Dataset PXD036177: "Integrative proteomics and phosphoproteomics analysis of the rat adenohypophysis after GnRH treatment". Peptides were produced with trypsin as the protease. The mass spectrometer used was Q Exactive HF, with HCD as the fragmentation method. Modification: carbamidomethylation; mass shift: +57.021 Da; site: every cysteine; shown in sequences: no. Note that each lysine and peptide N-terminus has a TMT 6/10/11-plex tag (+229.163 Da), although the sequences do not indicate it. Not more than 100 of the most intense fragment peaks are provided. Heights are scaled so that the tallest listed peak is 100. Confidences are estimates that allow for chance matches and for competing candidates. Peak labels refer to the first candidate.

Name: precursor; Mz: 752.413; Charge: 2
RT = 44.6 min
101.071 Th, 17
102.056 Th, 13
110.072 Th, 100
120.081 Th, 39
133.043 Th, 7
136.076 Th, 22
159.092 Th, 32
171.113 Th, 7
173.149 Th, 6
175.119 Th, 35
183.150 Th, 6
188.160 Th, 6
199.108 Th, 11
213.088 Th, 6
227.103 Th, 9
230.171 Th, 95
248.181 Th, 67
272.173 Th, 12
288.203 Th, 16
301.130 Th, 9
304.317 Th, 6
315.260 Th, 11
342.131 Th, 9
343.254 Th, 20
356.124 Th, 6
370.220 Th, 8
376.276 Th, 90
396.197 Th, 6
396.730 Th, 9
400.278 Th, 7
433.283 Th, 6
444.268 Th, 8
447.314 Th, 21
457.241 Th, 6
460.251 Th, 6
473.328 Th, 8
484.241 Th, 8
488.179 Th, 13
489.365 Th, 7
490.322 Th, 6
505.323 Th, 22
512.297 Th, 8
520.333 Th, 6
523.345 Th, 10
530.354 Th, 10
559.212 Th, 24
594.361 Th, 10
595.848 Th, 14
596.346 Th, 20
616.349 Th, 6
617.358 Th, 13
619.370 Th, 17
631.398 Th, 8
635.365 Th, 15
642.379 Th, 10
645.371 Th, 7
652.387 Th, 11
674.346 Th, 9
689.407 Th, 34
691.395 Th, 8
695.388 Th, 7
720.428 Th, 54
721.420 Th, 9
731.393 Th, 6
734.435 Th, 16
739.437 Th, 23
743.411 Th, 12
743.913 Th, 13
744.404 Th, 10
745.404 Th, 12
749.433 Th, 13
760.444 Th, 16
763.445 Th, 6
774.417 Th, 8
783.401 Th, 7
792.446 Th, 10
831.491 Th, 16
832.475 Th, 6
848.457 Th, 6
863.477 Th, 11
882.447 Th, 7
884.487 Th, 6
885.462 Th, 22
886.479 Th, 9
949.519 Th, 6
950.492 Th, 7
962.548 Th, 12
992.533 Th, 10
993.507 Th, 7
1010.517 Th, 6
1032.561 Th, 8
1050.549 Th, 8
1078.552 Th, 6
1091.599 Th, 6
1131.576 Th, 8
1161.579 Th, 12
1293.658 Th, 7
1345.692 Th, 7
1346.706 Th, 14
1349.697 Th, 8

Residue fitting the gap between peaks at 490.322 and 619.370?
The peaks are 129.048 apart, matching glutamate (E) with residue mass 129.043.

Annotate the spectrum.
* 175.12 = y1 +R
* 512.30 = y4 +VHT
* 885.46 = y7 +PFE
* 1161.58 = y9 +FE
* 343.25 = b1 +L
* 490.32 = b2 +F
* 619.37 = b3 +E
* 863.48 = b5 +PF
* 992.53 = b6 +E
* 1091.60 = b7 +V
* 396.20 = y3-17
* 315.26 = a1
* 743.41 = precursor-18(2+)
* 102.06 = imm(E)
* 110.07 = imm(H)
* 120.08 = imm(F)
* 230.17 = whole tag
* 743.91 = precursor-18(2+) iso1

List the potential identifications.
LFEPFEVHTR (99%)

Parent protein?
Protein THEM6 (Them6, Q5XIE1), residues 113 to 122.